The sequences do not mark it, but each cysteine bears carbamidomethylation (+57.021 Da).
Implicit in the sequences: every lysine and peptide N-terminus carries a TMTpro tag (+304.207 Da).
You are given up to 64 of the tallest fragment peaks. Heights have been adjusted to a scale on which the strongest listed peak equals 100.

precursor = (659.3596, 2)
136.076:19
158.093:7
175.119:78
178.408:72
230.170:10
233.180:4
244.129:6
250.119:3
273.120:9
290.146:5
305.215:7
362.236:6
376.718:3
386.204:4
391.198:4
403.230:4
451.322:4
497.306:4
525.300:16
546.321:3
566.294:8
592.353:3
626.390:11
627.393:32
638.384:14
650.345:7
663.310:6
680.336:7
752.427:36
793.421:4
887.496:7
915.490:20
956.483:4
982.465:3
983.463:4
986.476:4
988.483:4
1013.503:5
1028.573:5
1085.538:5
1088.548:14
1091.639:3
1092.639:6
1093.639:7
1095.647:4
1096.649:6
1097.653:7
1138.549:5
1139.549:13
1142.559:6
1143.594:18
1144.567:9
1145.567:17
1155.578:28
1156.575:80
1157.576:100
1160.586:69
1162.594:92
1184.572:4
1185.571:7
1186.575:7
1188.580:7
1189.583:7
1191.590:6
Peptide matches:
  GYINYLDR 0.99
Formula: C54[13C]7H93N13[15N]2O17; Error: -0.2 ppm; Share of listed intensity explained: 30%; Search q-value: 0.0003; Protein's organism: Homo sapiens; Observed mass: 1316.705 Da
Peak labels:
immonium Y: 136.076
y1-17: 158.093
y1: 175.119
y2-17: 273.120
y2: 290.146
whole tag: 305.215
b1: 362.236
y3-17: 386.204
internal YIN: 391.198
y3: 403.230
a2: 497.306
b2: 525.300
y4: 566.294
b3: 638.384
y5-17: 663.310
y5: 680.336
b4: 752.427
y6: 793.421
a5: 887.496
b5: 915.490
y7: 956.483
b6: 1028.573
b7: 1143.594

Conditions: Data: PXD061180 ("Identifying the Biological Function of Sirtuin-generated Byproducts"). Species sampled: Homo sapiens. The protease here was trypsin. Instrument and fragmentation method: Orbitrap Fusion Lumos, HCD.